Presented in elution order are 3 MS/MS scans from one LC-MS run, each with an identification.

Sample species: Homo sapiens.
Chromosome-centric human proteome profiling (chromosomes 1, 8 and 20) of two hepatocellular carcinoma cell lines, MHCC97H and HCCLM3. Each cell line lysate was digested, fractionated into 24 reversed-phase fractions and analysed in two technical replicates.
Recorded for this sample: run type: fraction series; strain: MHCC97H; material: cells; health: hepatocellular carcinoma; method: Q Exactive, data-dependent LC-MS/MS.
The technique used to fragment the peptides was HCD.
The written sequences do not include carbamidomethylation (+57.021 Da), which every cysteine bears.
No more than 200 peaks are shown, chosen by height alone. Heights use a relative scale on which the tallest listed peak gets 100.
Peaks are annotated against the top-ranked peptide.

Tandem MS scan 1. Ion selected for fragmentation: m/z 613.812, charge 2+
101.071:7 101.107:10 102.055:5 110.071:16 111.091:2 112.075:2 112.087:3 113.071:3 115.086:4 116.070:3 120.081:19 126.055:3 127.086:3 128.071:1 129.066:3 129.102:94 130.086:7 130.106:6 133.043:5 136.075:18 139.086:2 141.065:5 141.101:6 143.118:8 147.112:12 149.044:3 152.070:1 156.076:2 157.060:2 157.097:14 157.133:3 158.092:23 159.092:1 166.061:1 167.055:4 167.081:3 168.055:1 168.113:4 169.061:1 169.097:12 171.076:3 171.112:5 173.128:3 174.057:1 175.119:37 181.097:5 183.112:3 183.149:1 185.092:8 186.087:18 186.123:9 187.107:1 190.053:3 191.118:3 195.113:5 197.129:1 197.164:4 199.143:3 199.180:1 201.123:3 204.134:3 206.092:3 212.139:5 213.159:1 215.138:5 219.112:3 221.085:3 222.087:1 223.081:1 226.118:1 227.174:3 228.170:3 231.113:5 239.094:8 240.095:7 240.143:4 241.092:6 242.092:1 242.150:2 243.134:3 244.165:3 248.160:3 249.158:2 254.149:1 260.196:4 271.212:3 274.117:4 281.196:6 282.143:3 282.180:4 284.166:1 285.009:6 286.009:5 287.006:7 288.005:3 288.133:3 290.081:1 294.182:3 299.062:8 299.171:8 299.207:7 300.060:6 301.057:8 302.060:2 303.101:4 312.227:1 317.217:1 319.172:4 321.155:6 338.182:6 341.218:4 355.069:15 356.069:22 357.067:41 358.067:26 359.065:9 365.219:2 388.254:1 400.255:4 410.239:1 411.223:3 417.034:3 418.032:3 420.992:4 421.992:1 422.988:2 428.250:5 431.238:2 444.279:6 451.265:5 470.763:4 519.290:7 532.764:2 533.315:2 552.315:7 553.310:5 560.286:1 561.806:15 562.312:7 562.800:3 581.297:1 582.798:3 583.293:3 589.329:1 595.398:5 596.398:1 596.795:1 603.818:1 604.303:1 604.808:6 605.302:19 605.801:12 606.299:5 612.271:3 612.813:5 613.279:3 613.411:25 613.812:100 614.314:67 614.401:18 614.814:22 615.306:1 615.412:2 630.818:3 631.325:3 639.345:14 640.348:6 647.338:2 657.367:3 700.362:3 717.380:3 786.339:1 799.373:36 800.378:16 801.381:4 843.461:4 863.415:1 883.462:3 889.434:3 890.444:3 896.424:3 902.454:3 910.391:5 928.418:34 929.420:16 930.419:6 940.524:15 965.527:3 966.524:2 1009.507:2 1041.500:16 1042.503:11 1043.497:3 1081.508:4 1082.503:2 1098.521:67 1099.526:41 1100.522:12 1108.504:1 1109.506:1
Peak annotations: 175.119 is y1, 338.182 is y2, 451.265 is y3, 552.315 is y4, 639.345 is y5, 799.373 is y6, 928.418 is y7, 1041.500 is y8, 1098.521 is y9, 186.123 is b2, 299.207 is b3, 428.250 is b4, 158.092 is y1-17, 321.155 is y2-17, 168.113 is b2-18, 169.097 is b2-17, 281.196 is b3-18, 282.180 is b3-17, 410.239 is b4-18, 411.223 is b4-17, 101.107 is a1, 271.212 is a3, 400.255 is a4, 604.808 is parent-18^2+, 605.302 is parent-17^2+, 613.812 is parent^2+, 102.055 is imm E, 112.087 is imm R-17, 133.043 is imm C(cam), 136.075 is imm Y, 605.801 is parent-17^2+ isotope, 606.299 is parent-17^2+ 2nd isotope, 614.314 is parent^2+ isotope, 614.814 is parent^2+ 2nd isotope, 640.348 is y5 isotope, 800.378 is y6 isotope, 801.381 is y6 2nd isotope, 929.420 is y7 isotope, 930.419 is y7 2nd isotope, 1042.503 is y8 isotope, 1099.526 is y9 isotope, 1100.522 is y9 2nd isotope
Sequence: KGLECSTLYR
Estimated probability: 99%
Calculated monoisotopic mass: 1225.6125 Da
Explained intensity: 46%
Bonds covered: 9 of 9

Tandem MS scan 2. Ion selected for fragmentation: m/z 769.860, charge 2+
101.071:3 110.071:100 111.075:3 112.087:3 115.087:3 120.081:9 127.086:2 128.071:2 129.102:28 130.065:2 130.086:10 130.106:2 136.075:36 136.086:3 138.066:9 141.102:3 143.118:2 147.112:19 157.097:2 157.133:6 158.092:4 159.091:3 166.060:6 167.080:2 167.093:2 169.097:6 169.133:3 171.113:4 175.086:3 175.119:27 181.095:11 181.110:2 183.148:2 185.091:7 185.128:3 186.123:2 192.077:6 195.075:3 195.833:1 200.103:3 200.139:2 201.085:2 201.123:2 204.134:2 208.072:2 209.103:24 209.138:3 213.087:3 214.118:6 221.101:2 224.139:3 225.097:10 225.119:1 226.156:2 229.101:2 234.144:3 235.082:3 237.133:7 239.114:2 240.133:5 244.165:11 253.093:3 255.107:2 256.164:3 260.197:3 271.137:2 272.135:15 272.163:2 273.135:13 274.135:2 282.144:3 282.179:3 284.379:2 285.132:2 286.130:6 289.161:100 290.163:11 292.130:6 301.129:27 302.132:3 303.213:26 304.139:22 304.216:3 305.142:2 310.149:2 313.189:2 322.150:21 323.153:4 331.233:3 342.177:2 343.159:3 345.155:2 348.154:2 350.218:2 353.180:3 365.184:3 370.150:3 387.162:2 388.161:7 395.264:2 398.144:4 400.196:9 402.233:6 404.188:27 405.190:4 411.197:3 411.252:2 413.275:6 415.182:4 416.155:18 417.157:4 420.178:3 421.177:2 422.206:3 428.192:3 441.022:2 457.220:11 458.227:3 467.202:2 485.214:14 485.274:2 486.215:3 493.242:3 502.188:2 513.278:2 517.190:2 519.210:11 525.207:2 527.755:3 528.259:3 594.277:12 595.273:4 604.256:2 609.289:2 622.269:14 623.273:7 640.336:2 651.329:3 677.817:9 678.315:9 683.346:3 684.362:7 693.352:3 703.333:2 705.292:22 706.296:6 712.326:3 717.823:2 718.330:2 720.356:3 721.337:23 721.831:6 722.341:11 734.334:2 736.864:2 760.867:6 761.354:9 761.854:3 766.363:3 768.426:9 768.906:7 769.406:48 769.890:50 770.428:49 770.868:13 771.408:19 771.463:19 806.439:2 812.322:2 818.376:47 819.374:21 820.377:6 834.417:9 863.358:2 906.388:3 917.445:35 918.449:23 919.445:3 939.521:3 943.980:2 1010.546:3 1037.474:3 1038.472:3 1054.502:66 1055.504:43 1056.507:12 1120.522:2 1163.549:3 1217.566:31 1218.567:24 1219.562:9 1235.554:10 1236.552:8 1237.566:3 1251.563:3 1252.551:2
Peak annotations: 175.119 is y1, 289.161 is y2, 404.188 is y3, 519.210 is y4, 705.292 is y5, 818.376 is y6, 917.445 is y7, 1054.502 is y8, 527.755 is y8^2+, 1217.566 is y9, 609.289 is y9^2+, 677.817 is y10^2+, 185.091 is b2, 322.150 is b3, 485.214 is b4, 622.269 is b5, 721.337 is b6, 834.417 is b7, 158.092 is y1-17, 272.135 is y2-17, 387.162 is y3-17, 502.188 is y4-17, 1037.474 is y8-17, 712.326 is y11-18^2+, 167.080 is b2-18, 304.139 is b3-18, 467.202 is b4-18, 604.256 is b5-18, 703.333 is b6-18, 157.097 is a2, 457.220 is a4, 594.277 is a5, 209.138 is internal HV-28, 225.097 is internal SH, 237.133 is internal HV, 273.135 is internal HY-28, 301.129 is internal HY, 350.218 is internal HVL, 370.150 is internal SHY-18, 388.161 is internal SHY, 400.196 is internal YHV, 513.278 is internal YHVL, 110.071 is imm H, 112.087 is imm R-17, 136.075 is imm Y, 159.091 is imm W, 111.075 is imm H isotope, 290.163 is y2 isotope, 302.132 is internal HY isotope, 305.142 is b3-18 isotope, 323.153 is b3 isotope, 405.190 is y3 isotope, 458.227 is a4 isotope, 486.215 is b4 isotope, 528.259 is y8^2+ isotope, 623.273 is b5 isotope, 678.315 is y10^2+ isotope, 706.296 is y5 isotope, 722.341 is b6 isotope, 819.374 is y6 isotope, 820.377 is y6 2nd isotope, 918.449 is y7 isotope, 919.445 is y7 2nd isotope, 1038.472 is y8-17 isotope, 1055.504 is y8 isotope, 1056.507 is y8 2nd isotope, 1218.567 is y9 isotope, 1219.562 is y9 2nd isotope
Sequence: PSHYHVLWDDNR
Estimated probability: 99%
Calculated monoisotopic mass: 1537.7062 Da
Explained intensity: 58%
Bonds covered: 10 of 11

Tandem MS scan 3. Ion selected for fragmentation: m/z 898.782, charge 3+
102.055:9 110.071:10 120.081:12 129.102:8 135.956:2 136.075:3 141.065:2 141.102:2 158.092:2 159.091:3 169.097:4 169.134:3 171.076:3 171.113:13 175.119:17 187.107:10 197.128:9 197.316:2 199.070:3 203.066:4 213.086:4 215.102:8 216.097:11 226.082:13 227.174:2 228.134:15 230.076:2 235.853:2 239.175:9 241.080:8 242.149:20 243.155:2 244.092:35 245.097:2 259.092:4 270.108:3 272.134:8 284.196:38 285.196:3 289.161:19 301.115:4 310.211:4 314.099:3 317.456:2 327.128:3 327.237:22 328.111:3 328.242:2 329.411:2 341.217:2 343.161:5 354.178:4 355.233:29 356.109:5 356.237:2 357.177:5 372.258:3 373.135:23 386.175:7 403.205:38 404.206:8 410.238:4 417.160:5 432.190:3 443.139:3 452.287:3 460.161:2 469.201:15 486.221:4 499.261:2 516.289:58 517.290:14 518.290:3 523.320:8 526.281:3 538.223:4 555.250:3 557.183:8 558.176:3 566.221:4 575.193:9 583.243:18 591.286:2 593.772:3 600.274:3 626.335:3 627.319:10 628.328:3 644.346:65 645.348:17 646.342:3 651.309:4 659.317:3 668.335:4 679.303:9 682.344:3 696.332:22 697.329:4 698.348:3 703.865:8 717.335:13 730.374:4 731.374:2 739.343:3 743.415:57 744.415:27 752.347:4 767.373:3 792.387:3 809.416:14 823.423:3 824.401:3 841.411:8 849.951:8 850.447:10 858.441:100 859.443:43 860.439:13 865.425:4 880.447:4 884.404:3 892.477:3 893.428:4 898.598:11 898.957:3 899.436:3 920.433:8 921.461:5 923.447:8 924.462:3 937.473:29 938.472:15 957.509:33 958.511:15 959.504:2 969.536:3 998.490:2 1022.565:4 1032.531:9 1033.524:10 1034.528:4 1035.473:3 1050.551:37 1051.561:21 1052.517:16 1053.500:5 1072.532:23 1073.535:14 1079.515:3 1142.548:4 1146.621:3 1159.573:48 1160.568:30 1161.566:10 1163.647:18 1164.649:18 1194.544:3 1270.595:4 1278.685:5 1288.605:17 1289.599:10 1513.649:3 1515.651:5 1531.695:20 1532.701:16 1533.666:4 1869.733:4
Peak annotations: 175.119 is y1, 289.161 is y2, 403.205 is y3, 516.289 is y4, 644.346 is y5, 743.415 is y6, 858.441 is y7, 957.509 is y8, 1072.532 is y9, 1159.573 is y10, 1288.605 is y11, 1531.695 is y13, 171.113 is b2, 284.196 is b3, 355.233 is b4, 452.287 is b5, 523.320 is b6, 823.423 is b10, 937.473 is b11, 1050.551 is b12, 1163.647 is b13, 158.092 is y1-17, 272.134 is y2-17, 386.175 is y3-17, 499.261 is y4-17, 627.319 is y5-17, 841.411 is y7-17, 1142.548 is y10-17, 1270.595 is y11-18, 1033.524 is b12-17, 1146.621 is b13-17, 327.237 is a4, 1022.565 is a12, 141.102 is internal AP-28, 169.097 is internal AP, 187.107 is internal DV-28, 203.066 is internal SD, 215.102 is internal DV, 216.097 is internal NE-28, 226.082 is internal NE-18, 227.174 is internal LI, 228.134 is internal NL, 230.076 is internal DN, 241.080 is internal EE-18, 242.149 is internal QL, 244.092 is internal NE, 259.092 is internal EE, 301.115 is internal ADN, 341.217 is internal NLI, 343.161 is internal DNL, 354.178 is internal PAGGA, 357.177 is internal INE, 373.135 is internal NEE, 417.160 is internal SDVD, 469.201 is internal PAGGAD, 486.221 is internal INEE, 102.055 is imm E, 243.155 is internal QL isotope, 245.097 is internal NE isotope, 328.242 is a4 isotope, 356.237 is b4 isotope, 404.206 is y3 isotope, 517.290 is y4 isotope, 518.290 is y4 2nd isotope, 628.328 is y5-17 isotope, 645.348 is y5 isotope, 744.415 is y6 isotope, 859.443 is y7 isotope, 860.439 is y7 2nd isotope, 938.472 is b11 isotope, 958.511 is y8 isotope, 1034.528 is b12-17 isotope, 1051.561 is b12 isotope, 1073.535 is y9 isotope, 1160.568 is y10 isotope, 1161.566 is y10 2nd isotope, 1164.649 is b13 isotope, 1289.599 is y11 isotope, 1532.701 is y13 isotope
Sequence: IGLAPAGGADNLINEESDVDVQLNNR
Estimated probability: 99%
Calculated monoisotopic mass: 2693.3257 Da
Explained intensity: 74%
Bonds covered: 20 of 25